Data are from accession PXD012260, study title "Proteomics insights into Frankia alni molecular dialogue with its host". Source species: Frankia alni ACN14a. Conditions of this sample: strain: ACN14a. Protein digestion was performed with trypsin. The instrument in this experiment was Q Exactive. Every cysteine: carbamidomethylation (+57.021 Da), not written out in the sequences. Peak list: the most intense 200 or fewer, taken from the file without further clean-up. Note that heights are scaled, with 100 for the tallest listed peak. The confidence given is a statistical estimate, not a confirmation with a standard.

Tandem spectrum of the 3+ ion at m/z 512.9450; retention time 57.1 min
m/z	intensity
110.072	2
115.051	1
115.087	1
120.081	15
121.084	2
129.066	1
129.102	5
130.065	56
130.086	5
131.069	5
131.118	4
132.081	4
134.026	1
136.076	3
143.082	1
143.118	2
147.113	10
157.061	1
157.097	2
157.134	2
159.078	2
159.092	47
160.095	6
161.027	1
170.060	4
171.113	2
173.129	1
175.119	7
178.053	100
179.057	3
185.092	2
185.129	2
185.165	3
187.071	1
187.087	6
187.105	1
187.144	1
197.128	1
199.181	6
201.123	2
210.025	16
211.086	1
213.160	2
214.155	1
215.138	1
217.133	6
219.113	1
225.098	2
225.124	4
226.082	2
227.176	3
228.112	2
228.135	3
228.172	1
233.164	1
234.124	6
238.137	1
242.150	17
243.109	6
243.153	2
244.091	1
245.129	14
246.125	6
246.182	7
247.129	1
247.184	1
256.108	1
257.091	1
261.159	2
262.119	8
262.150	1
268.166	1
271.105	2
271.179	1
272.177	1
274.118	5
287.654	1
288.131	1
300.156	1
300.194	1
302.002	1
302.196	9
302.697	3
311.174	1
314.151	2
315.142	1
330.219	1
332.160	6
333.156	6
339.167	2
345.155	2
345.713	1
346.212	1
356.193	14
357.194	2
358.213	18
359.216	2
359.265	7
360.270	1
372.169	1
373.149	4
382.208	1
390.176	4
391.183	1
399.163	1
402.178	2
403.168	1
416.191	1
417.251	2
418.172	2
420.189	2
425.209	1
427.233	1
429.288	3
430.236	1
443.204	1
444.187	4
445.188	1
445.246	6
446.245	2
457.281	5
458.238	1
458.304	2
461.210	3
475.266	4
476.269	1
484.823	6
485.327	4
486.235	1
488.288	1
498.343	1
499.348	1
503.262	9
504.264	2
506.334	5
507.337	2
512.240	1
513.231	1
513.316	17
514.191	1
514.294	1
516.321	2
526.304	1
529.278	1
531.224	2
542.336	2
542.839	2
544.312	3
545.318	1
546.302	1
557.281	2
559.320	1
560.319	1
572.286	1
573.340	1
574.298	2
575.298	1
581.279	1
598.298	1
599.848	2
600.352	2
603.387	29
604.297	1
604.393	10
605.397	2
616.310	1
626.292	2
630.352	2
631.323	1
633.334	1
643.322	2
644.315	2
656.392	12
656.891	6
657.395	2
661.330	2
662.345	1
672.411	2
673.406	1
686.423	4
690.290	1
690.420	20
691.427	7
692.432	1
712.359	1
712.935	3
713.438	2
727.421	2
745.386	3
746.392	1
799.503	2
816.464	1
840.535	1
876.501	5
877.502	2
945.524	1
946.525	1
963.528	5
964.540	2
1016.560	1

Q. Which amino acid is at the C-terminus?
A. Lysine, K.

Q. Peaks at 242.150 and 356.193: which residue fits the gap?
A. The gap comes to 114.043. The residue that fits is asparagine (N), residue mass 114.043.

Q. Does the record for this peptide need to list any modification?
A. The answer is no.

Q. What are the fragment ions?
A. 147.113 [y_1]; 246.182 [y_2]; 359.265 [y_3]; 506.334 [y_4]; 603.387 [y_5]; 302.196 [y_5^2+]; 690.420 [y_6]; 345.713 [y_6^2+]; 876.501 [y_7]; 963.528 [y_8]; 242.150 [b_2]; 356.193 [b_3]; 503.262 [b_4]; 574.298 [b_5]; 661.330 [b_6]; 129.102 [y_1-H2O]; 130.086 [y_1-NH3]; 228.172 [y_2-H2O]; 672.411 [y_6-H2O]; 430.236 [y_7-NH3^2+]; 945.524 [y_8-H2O]; 1016.560 [y_9-H2O]; 225.124 [b_2-NH3]; 339.167 [b_3-NH3]; 486.235 [b_4-NH3]; 643.322 [b_6-H2O]; 214.155 [a_2]; 475.266 [a_4]; 546.302 [a_5]; 633.334 [a_6]; 314.151 [int. SPF-H2O]; 332.160 [int. SPF]; 333.156 [int. NFA]; 345.155 [int. ASW]; 358.213 [int. PFL]; 390.176 [int. QNF]; 420.189 [int. NFAS]; 445.246 [int. SPFL]; 457.281 [int. PFLV]; 120.081 [imm. F]; 159.092 [imm. W]; 121.084 [imm. F isotope]; 160.095 [imm. W isotope]; 243.153 [b_2 isotope]; 247.184 [y_2 isotope]; 302.697 [y_5^2+ isotope]; 346.212 [y_6^2+ isotope]; 357.194 [b_3 isotope]; 359.216 [int. PFL isotope]; 360.270 [y_3 isotope]; 391.183 [int. QNF isotope]; 446.245 [int. SPFL isotope]; 476.269 [a_4 isotope]; 504.264 [b_4 isotope]; 507.337 [y_4 isotope]; 575.298 [b_5 isotope]; 604.393 [y_5 isotope]; 605.397 [y_5 2nd isotope]; 691.427 [y_6 isotope]; 692.432 [y_6 2nd isotope]; 877.502 [y_7 isotope]; 946.525 [y_8-H2O isotope]

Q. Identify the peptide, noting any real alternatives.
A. {"IQNFASWSPFLVK": 0.99}